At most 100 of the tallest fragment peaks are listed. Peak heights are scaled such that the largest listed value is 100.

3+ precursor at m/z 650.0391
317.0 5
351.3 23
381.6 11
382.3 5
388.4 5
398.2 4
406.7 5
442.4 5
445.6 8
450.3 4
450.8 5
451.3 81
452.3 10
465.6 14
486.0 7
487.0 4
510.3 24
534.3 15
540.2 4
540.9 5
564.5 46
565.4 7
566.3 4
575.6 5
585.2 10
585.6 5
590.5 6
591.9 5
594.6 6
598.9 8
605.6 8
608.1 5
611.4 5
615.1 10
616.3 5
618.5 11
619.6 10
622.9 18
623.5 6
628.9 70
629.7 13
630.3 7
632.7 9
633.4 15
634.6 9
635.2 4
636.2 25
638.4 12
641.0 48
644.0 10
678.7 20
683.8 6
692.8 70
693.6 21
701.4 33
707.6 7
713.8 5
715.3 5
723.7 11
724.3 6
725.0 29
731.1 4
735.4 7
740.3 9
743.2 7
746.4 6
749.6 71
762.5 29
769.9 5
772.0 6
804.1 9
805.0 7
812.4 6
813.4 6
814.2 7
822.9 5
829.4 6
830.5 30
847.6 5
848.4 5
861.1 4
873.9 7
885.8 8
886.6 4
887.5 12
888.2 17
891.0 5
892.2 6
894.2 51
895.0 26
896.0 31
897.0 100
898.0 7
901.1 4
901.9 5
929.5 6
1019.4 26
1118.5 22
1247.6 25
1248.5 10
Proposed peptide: (+304.21)-TQVEQEVEHLK(+304.21)
P(correct): 99%
PTMs: a TMTpro tag on the N-terminus and a TMTpro tag on K11 | Formula: C73[13C]14H144N18[15N]4O27 | Mass error: +1.7 ppm | Explained intensity: 39% | Species: Mus musculus | Precursor neutral mass: 1947.095 Da
Ions assigned:
y1: 451.3
b10(2+): 749.6
b9(2+): 692.8
y2: 564.5
y3: 701.4
y4: 830.5
b4: 762.5
b6: 1019.4
b8: 1247.6
b6(2+): 510.3
y3(2+): 351.3
b7: 1118.5
b3: 633.4
b2: 534.3
y5(2+): 465.6
y1 M+1: 452.3
b8 M+1: 1248.5
b5(2+): 445.6
y2 M+1: 565.4
y10(2+): 772.0
y4-H2O: 812.4
y5: 929.5

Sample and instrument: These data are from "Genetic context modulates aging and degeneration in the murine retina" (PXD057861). The sample derives from Mus musculus. Half retinas extracted in methanol:acetonitrile:water, protein pellets resolubilized, reduced, alkylated, trypsin digested, C18 cleaned, TMTpro 16-plex labelled with pooled carrier; nanoLC 180 min on Orbitrap Eclipse with FAIMS, SPS MS3 real-time search, positive mode. Experimental condition: material: retina; mixed conditions: nine mouse strains at 4, 12 and 18 months, both sexes, plus pooled carrier channel. Protease: trypsin. Acquisition: CID on Orbitrap Eclipse. Fragment m/z values are accurate only to about 0.5.